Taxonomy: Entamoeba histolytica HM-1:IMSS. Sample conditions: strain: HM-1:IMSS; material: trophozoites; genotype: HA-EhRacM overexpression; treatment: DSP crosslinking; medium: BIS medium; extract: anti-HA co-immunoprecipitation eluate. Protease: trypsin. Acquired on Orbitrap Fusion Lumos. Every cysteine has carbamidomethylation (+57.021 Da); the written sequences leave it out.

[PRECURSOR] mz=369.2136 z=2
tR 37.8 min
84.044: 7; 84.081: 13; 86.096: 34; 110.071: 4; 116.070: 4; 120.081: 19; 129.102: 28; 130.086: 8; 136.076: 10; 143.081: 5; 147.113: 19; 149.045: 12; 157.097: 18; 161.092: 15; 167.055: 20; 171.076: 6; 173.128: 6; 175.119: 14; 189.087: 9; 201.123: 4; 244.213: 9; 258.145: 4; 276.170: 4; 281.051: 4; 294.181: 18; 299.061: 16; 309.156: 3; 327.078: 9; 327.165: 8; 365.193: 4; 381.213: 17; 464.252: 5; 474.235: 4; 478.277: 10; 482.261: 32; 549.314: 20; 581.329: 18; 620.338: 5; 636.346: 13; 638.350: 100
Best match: VGVTSFK - 99%
Calculated monoisotopic mass: 736.4119 Da
Error: +1.0 ppm
Bonds covered: 6 of 6
Measured neutral mass: 736.413 Da
Order not fixed by the main ion series: none
Peak identities: 84.08: Imm-K-NH3, 120.08: Imm-F, 129.10: a2+, 130.09: y1-NH3+, 147.11: y1+, 157.10: b2+, 161.09: internal-TS-CO, 171.08: internal-TS-H2O, 173.13: internal-VT-CO, 189.09: internal-TS, 201.12: internal-VT, 258.15: internal-GVT, 276.17: y2-H2O+, 294.18: y2+, 381.21: y3+, 464.25: y4-H2O+, 482.26: y4+, 581.33: y5+, 620.34: y6-H2O+, 638.35: y6+